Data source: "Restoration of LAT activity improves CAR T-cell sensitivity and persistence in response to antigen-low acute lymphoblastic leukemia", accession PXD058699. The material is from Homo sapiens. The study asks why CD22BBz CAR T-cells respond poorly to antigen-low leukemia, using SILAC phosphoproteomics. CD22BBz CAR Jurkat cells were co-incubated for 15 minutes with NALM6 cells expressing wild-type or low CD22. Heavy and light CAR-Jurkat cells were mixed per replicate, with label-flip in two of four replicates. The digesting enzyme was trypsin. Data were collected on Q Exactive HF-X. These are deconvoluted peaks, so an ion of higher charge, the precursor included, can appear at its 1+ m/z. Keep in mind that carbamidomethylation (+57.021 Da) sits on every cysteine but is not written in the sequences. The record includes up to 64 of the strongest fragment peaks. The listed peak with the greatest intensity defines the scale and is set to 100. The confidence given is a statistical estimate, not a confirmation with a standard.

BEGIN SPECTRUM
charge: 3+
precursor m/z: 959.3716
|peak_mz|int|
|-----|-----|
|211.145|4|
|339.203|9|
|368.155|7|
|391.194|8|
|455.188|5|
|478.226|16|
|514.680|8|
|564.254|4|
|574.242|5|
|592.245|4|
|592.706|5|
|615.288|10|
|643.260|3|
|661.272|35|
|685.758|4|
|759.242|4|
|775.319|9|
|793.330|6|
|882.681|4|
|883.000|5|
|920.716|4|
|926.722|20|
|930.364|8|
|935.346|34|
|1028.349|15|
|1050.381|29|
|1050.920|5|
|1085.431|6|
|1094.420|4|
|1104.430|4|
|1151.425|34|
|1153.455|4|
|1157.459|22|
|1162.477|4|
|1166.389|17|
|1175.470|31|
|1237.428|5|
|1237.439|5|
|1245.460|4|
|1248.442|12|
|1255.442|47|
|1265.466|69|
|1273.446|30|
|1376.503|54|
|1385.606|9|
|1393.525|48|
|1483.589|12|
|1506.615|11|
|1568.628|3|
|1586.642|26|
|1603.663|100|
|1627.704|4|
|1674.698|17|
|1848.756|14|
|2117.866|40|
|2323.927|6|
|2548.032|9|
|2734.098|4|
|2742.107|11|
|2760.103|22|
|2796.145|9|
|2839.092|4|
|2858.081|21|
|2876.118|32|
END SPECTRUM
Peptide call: TEHSHS(ph)PGDSSAPIQNTDCCHSSER
Estimated confidence: 99%
Alternatives: none
Modified residues: phosphorylation on S6
Theoretical neutral mass: 2875.0923 Da
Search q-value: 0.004
Protein match: Zinc finger protein Rlf (RLF, Q13129)
Position in protein: 1623-1647
Precursor neutral mass: 2875.093 Da
Peak labels: 211.145: int PI | 339.203: int PIQ | 368.155: b3 | 391.194: y3 | 455.188: b4 | 478.226: y4 | 514.680: b9++ | 564.254: a5 | 574.242: b5-H2O | 592.245: b5 | 592.706: b11-H2O++ | 615.288: y5 | 661.272: b6-H3PO4 | 685.758: b13++ | 759.242: b6 | 775.319: y6 | 793.330: y13-H2O++ | 882.681: y23+++ | 926.722: precursor-H3PO4+++ | 930.364: b9-H3PO4 | 935.346: y7 | 1028.349: b9 | 1050.381: y8 | 1050.920: y19-NH3++ | 1104.430: b11-H3PO4 | 1151.425: y9 | 1162.477: y21-H3PO4++ | 1175.470: b12-H3PO4 | 1245.460: a12 | 1248.442: y10-NH3 | 1255.442: b12-H2O | 1265.466: y10 | 1273.446: b12 | 1376.503: y11-NH3 | 1385.606: b14-H3PO4 | 1393.525: y11 | 1483.589: b14 | 1506.615: y12 | 1586.642: y13-NH3 | 1603.663: y13 | 1627.704: b16-H3PO4 | 1674.698: y14 | 1848.756: y16 | 2117.866: y19 | 2323.927: y21-H3PO4 | 2548.032: y23-H3PO4 | 2876.118: precursor